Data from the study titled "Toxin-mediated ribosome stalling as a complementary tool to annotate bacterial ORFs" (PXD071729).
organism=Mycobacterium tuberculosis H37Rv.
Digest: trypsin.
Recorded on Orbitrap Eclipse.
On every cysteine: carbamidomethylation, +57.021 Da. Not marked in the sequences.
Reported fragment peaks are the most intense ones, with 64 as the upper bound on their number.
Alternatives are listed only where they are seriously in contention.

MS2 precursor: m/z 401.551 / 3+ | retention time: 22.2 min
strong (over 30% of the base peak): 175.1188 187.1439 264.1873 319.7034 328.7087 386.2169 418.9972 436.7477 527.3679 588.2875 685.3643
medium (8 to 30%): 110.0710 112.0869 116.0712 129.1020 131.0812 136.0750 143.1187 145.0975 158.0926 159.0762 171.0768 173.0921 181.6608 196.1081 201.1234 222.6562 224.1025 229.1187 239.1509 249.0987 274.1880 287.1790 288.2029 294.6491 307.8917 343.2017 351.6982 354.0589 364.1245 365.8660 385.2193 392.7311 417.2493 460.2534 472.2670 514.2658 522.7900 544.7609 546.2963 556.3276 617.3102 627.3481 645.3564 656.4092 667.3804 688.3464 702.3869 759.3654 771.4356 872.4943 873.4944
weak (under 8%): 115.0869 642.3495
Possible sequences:
  NATLTSPELTR (prob. 40%)
Precursor neutral mass: 1201.631 Da
Labelled peaks: {"175.1188": "y1", "685.3643": "b7", "588.2875": "b6", "351.6982": "y6²⁺", "158.0926": "a2", "702.3869": "y6", "112.0869": "imm(R-NH3)"}